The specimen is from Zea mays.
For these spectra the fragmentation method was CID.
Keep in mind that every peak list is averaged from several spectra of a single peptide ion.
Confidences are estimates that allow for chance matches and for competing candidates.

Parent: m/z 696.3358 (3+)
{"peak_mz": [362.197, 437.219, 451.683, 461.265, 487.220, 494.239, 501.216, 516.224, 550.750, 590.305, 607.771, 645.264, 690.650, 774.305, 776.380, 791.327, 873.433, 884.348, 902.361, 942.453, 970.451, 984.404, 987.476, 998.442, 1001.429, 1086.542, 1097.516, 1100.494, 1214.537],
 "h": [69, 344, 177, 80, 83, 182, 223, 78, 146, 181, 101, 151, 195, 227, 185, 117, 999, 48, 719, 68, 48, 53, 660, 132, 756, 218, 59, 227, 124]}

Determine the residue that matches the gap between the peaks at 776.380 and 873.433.
Observed 97.053, residue mass 97.053, matched to proline (P).

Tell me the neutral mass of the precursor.
2085.986 Da, from (m/z − 1.00728) × 3.

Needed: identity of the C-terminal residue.
Lysine (K).

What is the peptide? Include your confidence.
1. KEEEEEQVVNPWEVSAGK - confident, 99%

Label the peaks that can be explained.
873.433	y8
1001.429	b8
902.361	b7
987.476	y9
437.219	y8^2
774.305	b6
1100.494	b9
501.216	b8^2
1086.542	y10
690.650	parent-17^3
776.380	y7
494.239	y9^2
590.305	y6
451.683	b7^2
645.264	b5
550.750	b9^2
1214.537	b10
607.771	b10^2
461.265	y5
516.224	b4
362.197	y4
984.404	b8-17
970.451	y9-17
884.348	b7-18

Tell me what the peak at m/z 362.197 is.
The peak at m/z 362.197 is the ion y4, which here means the last 4 residues (SAGK), charge 1+.

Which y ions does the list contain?
y4, y5, y6, y7, y8, y9 and y10.

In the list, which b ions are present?
b4, b5, b6, b7, b8, b9 and b10.